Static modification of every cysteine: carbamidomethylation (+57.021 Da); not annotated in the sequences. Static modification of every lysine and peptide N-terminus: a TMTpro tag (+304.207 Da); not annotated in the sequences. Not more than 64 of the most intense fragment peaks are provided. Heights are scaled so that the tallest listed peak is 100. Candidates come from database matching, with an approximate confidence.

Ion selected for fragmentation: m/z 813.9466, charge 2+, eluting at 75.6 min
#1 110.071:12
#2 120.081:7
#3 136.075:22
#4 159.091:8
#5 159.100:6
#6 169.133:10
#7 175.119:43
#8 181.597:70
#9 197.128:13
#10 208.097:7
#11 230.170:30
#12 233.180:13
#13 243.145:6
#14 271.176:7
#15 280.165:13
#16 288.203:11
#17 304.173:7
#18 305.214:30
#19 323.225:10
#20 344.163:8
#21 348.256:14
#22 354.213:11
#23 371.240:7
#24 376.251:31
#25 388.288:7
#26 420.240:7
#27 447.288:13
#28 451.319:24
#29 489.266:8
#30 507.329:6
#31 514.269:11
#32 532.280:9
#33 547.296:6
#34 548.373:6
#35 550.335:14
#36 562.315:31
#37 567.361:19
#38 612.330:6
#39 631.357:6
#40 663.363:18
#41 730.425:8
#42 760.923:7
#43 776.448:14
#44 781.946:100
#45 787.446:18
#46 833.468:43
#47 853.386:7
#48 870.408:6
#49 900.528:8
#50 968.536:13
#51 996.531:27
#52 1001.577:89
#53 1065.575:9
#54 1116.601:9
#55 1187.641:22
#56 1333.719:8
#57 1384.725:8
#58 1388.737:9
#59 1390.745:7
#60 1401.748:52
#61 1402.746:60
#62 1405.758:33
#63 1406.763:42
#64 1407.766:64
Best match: AADTIGYPVM(+15.99)IR
Assignment confidence: high
Other contenders: n/a
Modifications: oxidation on M10 | Formula: C66[13C]7H120N16[15N]2O21S | Explained intensity: 50% | Backbone bonds with an ion: 9 of 11
Ions assigned:
#1 110.071:12 ?
#2 120.081:7 ?
#3 136.075:22 imm Y
#4 159.091:8 ?
#5 159.100:6 ?
#6 169.133:10 ?
#7 175.119:43 y1+
#8 181.597:70 ?
#9 197.128:13 ?
#10 208.097:7 ?
#11 230.170:30 ?
#12 233.180:13 ?
#13 243.145:6 ?
#14 271.176:7 y2-NH3+
#15 280.165:13 ?
#16 288.203:11 y2+
#17 304.173:7 ?
#18 305.214:30 cleaved tag
#19 323.225:10 ?
#20 344.163:8 internal PVM(+15.99)
#21 348.256:14 a1+
#22 354.213:11 ?
#23 371.240:7 y3-CH4SO+
#24 376.251:31 b1+
#25 388.288:7 ?
#26 420.240:7 ?
#27 447.288:13 b2+
#28 451.319:24 ?
#29 489.266:8 ?
#30 507.329:6 ?
#31 514.269:11 ?
#32 532.280:9 ?
#33 547.296:6 ?
#34 548.373:6 ?
#35 550.335:14 ?
#36 562.315:31 b3+
#37 567.361:19 y5-CH4SO+
#38 612.330:6 ?
#39 631.357:6 y5+
#40 663.363:18 b4+
#41 730.425:8 y6-CH4SO+
#42 760.923:7 ?
#43 776.448:14 b5+
#44 781.946:100 precursor-CH4SO++
#45 787.446:18 y7-CH4SO+
#46 833.468:43 b6+
#47 853.386:7 ?
#48 870.408:6 ?
#49 900.528:8 y8-CH4SO+
#50 968.536:13 a7+
#51 996.531:27 b7+
#52 1001.577:89 y9-CH4SO+
#53 1065.575:9 y9+
#54 1116.601:9 y10-CH4SO+
#55 1187.641:22 y11-CH4SO+
#56 1333.719:8 ?
#57 1384.725:8 ?
#58 1388.737:9 ?
#59 1390.745:7 ?
#60 1401.748:52 ?
#61 1402.746:60 ?
#62 1405.758:33 ?
#63 1406.763:42 ?
#64 1407.766:64 ?

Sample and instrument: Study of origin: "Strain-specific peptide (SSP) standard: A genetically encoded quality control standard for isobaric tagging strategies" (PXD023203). The sample was taken from Mus musculus. Conditions of this sample: material: liver; mixed channels: liver from 8 mouse strains (129S1/SvImJ, A/J, C57BL/6J, CAST/EiJ, NOD/ShiLtJ, NZO/HlLtJ, PWK/PhJ, WSB/EiJ). Peptides were produced with trypsin as the protease. Acquired on Orbitrap Eclipse with HCD.